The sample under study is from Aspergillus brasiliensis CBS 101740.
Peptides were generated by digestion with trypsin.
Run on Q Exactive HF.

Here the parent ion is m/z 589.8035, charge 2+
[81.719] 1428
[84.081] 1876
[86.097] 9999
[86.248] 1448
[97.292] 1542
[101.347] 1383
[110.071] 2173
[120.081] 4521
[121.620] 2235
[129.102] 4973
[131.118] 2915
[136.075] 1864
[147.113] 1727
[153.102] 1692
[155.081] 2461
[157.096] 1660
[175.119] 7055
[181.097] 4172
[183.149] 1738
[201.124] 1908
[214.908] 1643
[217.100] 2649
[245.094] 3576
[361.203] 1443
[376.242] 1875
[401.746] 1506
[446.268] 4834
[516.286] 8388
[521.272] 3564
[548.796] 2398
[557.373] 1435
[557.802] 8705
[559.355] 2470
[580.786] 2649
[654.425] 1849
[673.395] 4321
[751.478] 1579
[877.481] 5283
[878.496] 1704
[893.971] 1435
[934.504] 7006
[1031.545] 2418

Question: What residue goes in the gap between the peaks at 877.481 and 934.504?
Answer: Peak-to-peak difference 57.023; matches glycine (G), residue mass 57.021.

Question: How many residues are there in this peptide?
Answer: The peptide is 11 residues long.

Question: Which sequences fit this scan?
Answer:
1) M(ox)PGGFNITAVR 99%

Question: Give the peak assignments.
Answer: immonium L/I = 86.097; precursor-CH4SO++ = 557.802; y10++ = 516.286; y1+ = 175.119; y9+ = 934.504; y8+ = 877.481; y4+ = 446.268; immonium F = 120.081; y6+ = 673.395; b2-CH4SO+ = 181.097; b2+ = 245.094; a2+ = 217.100; precursor-H2O++ = 580.786; y5+ = 559.355; int. PG = 155.081; y10+ = 1031.545

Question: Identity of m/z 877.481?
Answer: The peak at m/z 877.481 is assigned to y8+, which represents the last 8 residues (GFNITAVR), charge 1+.